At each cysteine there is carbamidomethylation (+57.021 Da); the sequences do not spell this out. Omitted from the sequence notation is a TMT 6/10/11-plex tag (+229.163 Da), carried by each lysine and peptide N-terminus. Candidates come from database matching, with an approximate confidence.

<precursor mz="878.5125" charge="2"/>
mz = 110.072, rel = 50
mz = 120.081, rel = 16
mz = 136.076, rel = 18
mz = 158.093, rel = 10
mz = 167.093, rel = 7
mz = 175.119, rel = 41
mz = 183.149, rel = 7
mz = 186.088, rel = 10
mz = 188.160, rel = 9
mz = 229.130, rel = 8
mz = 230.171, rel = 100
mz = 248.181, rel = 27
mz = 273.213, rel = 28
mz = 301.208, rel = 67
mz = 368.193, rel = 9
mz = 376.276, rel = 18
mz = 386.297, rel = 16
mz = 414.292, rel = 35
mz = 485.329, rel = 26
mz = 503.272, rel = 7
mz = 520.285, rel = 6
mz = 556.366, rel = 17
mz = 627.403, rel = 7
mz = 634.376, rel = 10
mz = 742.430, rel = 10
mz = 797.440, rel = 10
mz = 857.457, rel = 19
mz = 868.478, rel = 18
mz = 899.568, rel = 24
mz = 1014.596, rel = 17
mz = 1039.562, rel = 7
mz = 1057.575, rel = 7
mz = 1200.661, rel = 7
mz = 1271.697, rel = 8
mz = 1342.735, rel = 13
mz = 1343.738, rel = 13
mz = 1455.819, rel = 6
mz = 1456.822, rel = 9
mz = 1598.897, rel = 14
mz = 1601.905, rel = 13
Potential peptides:
* AIAAADDVTLVGAIAR (confident)
PTMs: only the fixed ones
Calculated mass: 1755.0093 Da
Intensity explained: 67%
Bond coverage: 9 of 15
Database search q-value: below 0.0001
Observed mass: 1755.010 Da
Identified fragments: y1-NH3 158.093 | y1 175.119 | y2-NH3 229.130 | whole tag 230.171 | a1 273.213 | b1 301.208 | a2 386.297 | b2 414.292 | b3 485.329 | b4 556.366 | b5 627.403 | b6 742.430 | b7 857.457 | y9 899.568 | y10 1014.596 | b9-H2O 1039.562 | b9 1057.575 | y12 1200.661 | y13 1271.697 | y14 1342.735 | y14 M+1 1343.738 | y15 1455.819 | y15 M+1 1456.822

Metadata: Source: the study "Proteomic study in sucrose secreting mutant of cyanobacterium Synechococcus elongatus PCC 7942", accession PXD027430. The sample analysed here came from Synechococcus elongatus PCC 7942 = FACHB-805. Conditions of this sample: strain: PCC 7942. Proteins were cut into peptides with trypsin. Measurements were performed with Q Exactive HF as the instrument.